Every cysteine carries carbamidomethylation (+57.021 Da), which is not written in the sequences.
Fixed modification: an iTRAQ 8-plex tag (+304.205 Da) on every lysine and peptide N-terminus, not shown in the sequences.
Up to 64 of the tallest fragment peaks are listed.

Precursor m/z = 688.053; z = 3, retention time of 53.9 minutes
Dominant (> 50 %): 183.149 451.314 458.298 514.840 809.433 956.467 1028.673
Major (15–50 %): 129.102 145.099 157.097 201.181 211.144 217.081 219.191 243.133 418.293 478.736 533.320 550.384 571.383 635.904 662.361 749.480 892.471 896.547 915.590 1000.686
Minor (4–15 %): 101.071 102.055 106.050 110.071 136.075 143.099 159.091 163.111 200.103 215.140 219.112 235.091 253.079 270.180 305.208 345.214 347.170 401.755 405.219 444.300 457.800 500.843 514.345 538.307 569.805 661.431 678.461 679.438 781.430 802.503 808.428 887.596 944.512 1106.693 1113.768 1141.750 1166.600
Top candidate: LDEFM[Oxidation]PIFAQVK
Posterior probability: 99%
Other possibilities: n/a
Modifications: oxidation on M5; Elemental formula: C82[13C]14H152N20[15N]2O25S; Theoretical neutral mass: 2061.1430 Da; Share of listed intensity explained: 32%; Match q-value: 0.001; Organism: Penaeus vannamei; Observed mass: 2061.137 Da; Order taken from the database: P6-I7, A9-Q10
Annotated peaks: 451.31 [y1] | 550.38 [y2] | 749.48 [y4] | 896.55 [y5] | 1106.69 [y7] | 418.29 [b1] | 533.32 [b2] | 662.36 [b3] | 809.43 [b4] | 956.47 [b5] | 1166.60 [b7] | 892.47 [b5-64] | 781.43 [a4] | 347.17 [int. FAQ] | 101.07 [Q immonium] | 102.06 [E immonium] | 305.21 [cleaved tag]

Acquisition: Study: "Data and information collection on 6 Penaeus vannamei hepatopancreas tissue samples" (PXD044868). Taxon: Penaeus vannamei. The sample: material: hepatopancreas; treatment: white spot syndrome virus infection; time: 12 h post infection. Digestion of the proteins employed trypsin. Instrument of acquisition: Q Exactive HF.